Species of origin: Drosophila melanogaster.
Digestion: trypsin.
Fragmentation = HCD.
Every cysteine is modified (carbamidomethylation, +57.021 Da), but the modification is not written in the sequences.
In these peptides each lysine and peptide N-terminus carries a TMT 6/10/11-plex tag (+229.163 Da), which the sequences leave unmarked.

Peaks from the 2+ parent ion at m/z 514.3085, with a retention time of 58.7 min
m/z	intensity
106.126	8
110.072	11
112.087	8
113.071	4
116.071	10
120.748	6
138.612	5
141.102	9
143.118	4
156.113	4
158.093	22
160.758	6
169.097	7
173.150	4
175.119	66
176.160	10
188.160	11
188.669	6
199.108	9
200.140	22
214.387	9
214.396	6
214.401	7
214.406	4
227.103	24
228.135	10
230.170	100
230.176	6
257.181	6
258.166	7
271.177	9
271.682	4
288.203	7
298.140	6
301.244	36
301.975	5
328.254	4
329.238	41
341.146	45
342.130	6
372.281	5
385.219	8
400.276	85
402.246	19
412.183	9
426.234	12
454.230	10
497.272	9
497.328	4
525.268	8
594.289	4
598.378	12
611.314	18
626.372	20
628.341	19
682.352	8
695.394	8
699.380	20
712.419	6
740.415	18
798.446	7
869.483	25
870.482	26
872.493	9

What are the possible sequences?
VAPENIR (secure)

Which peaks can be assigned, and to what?
175.119 (y1) | 288.203 (y2) | 402.246 (y3) | 628.341 (y5) | 699.380 (y6) | 329.238 (b1) | 400.276 (b2) | 497.328 (b3) | 626.372 (b4) | 740.415 (b5) | 158.093 (y1-NH3) | 271.177 (y2-NH3) | 385.219 (y3-NH3) | 611.314 (y5-NH3) | 682.352 (y6-NH3) | 301.244 (a1) | 372.281 (a2) | 598.378 (a4) | 712.419 (a5) | 141.102 (AP-CO internal) | 169.097 (AP internal) | 199.108 (PE-CO internal) | 200.140 (NI-CO internal) | 227.103 (PE internal) | 228.135 (NI internal) | 298.140 (APE internal) | 341.146 (PEN internal) | 412.183 (APEN internal) | 454.230 (PENI internal) | 112.087 (R-NH3 immonium) | 230.170 (intact tag)

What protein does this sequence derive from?
Tumor-supressor protein (l(3)mbt, O76931), residues 1187 to 1193.

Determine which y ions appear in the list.
y1, y2, y3, y5 and y6.

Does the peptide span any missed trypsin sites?
Count: 0.

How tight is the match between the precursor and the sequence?
Calc. m/z 514.3085, error 0.0 ppm.